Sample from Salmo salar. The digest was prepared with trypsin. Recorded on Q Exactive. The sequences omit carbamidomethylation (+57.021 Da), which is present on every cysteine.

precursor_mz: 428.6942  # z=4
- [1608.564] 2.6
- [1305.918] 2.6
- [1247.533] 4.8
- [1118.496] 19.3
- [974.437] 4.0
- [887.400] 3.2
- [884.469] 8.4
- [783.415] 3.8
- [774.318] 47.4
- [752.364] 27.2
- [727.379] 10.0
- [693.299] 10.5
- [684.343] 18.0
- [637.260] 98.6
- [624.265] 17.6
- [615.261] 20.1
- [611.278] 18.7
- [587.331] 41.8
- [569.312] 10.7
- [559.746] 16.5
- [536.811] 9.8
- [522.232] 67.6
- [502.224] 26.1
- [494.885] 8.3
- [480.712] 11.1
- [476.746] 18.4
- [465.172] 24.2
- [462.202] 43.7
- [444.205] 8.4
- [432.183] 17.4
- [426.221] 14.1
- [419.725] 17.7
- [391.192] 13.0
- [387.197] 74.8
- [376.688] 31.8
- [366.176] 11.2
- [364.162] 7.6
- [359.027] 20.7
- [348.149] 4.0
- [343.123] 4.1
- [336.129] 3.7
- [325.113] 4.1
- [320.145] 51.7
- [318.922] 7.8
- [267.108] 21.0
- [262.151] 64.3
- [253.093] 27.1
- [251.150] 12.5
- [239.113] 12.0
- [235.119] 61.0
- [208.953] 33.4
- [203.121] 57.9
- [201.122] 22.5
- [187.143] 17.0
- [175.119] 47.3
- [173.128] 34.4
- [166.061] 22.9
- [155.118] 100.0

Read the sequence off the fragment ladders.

Precursor at m/z 428.6942 and 4+, hence neutral mass 1710.748 Da.

Reading the y ions from the C-terminus, with water plus a proton (19.018) as the start:
y1 175.119: +156.101 = R
y2 262.151: +87.032 = S
y3 391.192: +129.041 = E
y4 522.232: +131.040 = M
y5 637.260: +115.028 = D
y6 774.318: +137.058 = H
y7 887.400: +113.082 = L/I
y8 974.437: +87.037 = S
y10 1118.496: +144.059 = a mass that would fit G + S
y11 1247.533: +129.037 = E
Delta mass, final y ion to intact peptide (MH+): 464.22 = an unassigned stretch

So far the sequence reads {464.22}E{144.059}SLHDMESR, with masses in place of the unread parts. Mass does not tell L from I, so L stands for either.

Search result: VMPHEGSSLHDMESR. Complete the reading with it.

464.22 = VMPH (calculated 464.221)
144.059 = GS (calculated 144.053)
The peptide's calculated mass is 1710.745 Da.

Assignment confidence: very strong
Peak identities:
* 637.260 = y_5
* 522.232 = y_4
* 262.151 = y_2
* 203.121 = a_2
* 774.318 = y_6
* 175.119 = y_1
* 462.202 = y_12^3+
* 615.261 = y_11-18^2+
* 1118.496 = y_10
* 624.265 = y_11^2+
* 559.746 = y_10^2+
* 391.192 = y_3
* 366.176 = int(LHD)
* 444.205 = y_7^2+
* 364.162 = int(PHE)
* 1247.533 = y_11
* 974.437 = y_8
* 887.400 = y_7